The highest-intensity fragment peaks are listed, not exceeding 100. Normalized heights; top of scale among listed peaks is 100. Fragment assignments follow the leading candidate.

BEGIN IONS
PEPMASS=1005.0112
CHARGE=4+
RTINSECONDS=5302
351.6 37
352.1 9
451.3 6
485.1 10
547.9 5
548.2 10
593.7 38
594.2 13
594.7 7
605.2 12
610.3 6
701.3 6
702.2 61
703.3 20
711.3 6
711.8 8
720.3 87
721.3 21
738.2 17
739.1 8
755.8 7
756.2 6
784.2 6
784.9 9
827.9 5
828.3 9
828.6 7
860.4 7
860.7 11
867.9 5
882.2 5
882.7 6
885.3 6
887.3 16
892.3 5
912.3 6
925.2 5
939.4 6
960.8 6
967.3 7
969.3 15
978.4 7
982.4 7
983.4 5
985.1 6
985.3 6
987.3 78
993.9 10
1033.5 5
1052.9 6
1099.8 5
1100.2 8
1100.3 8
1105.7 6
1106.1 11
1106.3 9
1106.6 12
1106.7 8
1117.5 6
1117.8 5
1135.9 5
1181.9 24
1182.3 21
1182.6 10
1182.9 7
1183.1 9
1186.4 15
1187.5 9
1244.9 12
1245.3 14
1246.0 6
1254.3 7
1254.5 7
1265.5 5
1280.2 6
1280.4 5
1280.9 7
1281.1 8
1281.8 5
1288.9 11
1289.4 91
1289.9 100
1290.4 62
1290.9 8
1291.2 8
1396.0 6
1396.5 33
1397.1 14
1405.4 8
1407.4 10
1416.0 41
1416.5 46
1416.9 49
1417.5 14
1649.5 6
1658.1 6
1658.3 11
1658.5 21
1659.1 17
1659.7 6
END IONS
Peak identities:
451.3 y1+ +K[+304.2071]
548.2 y2+ +P
605.2 y3+ +G
702.2 y4+ +P
351.6 y4++
593.7 y10++
720.3 y13++ +PGV
892.3 y17++
1244.9 b11+
1182.6 b19++
1254.5 b21++ +SG
1289.9 b22++ +A
1416.9 b25++ +PGV
1658.5 b31++
1281.1 b22-H2O++
703.3 y4+ M+1
Suggested sequence: [+304.2071]-AGVEAAAEVAATEIK[+114.0317]M[+15.9949]EEESGAPGVPSGNGAPGPK[+304.2071], 0.40

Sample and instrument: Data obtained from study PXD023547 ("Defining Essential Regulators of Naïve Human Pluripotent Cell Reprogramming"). The sample was taken from Homo sapiens. Recorded for this sample: material: pluripotent stem cell chromatin; extract: anti-PCGF3+5 chromatin immunoprecipitation (RIME). Digestion: trypsin. Tandem mass spectra were obtained on Orbitrap Fusion Lumos by means of CID fragmentation. Fragment masses are of low resolution, good to about 0.5 m/z.